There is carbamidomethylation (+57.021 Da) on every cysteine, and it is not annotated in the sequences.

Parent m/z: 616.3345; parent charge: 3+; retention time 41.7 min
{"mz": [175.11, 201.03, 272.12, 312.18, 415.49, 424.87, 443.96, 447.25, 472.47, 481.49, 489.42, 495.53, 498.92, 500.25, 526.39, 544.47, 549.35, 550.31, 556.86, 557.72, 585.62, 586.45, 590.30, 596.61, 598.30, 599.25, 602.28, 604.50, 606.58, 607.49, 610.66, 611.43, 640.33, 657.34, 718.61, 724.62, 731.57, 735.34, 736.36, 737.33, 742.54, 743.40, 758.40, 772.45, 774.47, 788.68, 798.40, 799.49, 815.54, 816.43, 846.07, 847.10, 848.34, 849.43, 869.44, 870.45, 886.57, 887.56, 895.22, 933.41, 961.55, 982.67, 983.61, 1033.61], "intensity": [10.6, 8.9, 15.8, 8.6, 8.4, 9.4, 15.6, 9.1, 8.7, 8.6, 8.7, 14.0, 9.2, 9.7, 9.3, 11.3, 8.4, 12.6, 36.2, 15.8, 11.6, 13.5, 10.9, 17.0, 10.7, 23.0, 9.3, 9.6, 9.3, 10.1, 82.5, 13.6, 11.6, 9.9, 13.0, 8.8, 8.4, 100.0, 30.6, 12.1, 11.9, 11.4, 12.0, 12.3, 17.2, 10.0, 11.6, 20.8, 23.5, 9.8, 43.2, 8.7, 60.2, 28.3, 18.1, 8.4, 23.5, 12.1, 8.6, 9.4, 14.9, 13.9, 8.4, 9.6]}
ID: RFSSAADILAGTSAARPR
Match confidence: 0.99
Modifications: none | Formula: C78H131N27O25 | Mass error: +0.4 ppm | Protein: 28 kDa heat/acid-stable phosphoprotein-like protein (MUSE7, Q9FNM0) | Order taken from the database: S3-A5, A6-D7, S13-R16
Ions assigned:
m/z 175.11: y1+
m/z 272.12: y2+
m/z 424.87: b8++
m/z 443.96: y9++
m/z 481.49: b9++
m/z 500.25: y10++
m/z 549.35: b5+
m/z 556.86: y11++
m/z 602.28: b6-H2O+
m/z 610.66: precursor-H2O+++
m/z 640.33: y6-NH3+
m/z 657.34: y6+
m/z 735.34: b7+
m/z 736.36: b7+ M+1
m/z 758.40: y7+
m/z 772.45: y16++
m/z 788.68: b16++
m/z 798.40: y8-NH3+
m/z 815.54: y8+
m/z 816.43: y8+ M+1
m/z 846.07: y17++
m/z 848.34: b8+
m/z 849.43: b8+ M+1
m/z 886.57: y9+
m/z 887.56: y9+ M+1
m/z 961.55: b9+

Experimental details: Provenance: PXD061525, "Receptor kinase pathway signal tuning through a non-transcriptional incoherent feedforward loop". The material is from Arabidopsis thaliana. The enzyme used for digestion was trypsin. For these measurements the instrument was Orbitrap Fusion. Fragment m/z values are accurate only to about 0.5.